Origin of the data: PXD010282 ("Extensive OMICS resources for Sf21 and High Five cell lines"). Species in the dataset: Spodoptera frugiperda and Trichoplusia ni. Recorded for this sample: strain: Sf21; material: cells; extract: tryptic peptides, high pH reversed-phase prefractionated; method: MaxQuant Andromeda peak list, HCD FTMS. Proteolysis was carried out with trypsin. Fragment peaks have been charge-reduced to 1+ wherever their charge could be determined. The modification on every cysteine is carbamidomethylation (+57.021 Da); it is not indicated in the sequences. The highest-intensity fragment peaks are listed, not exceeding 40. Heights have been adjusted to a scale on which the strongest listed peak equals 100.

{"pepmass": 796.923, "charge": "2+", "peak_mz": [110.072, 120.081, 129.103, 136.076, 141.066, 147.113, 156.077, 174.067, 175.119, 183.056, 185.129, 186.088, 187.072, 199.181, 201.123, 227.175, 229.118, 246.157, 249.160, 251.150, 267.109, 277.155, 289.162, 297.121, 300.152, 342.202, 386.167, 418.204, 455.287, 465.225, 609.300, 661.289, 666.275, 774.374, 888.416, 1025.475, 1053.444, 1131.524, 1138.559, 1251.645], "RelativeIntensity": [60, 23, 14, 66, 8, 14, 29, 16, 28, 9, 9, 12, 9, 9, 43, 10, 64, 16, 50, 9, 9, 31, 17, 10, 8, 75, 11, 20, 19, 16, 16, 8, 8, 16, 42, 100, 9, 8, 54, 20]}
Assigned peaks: 110.07 = imm(H), 175.12 = y1, 199.18 = II-CO internal, 201.12 = a2, 227.18 = II internal, 229.12 = b2, 251.15 = LH internal, 289.16 = y2, 342.20 = b3, 418.20 = y3, 455.29 = b4, 661.29 = y5, 774.37 = y6, 888.42 = y7, 1025.48 = y8, 1138.56 = y9, 1251.65 = y10
Leading candidate: DIIILHNLQDENR (confident)
Modified residues: none
Elemental formula: C68H113N21O23
Calculated mass: 1591.8318 Da
Share of listed intensity explained: 60%
Bond coverage: 10 of 12
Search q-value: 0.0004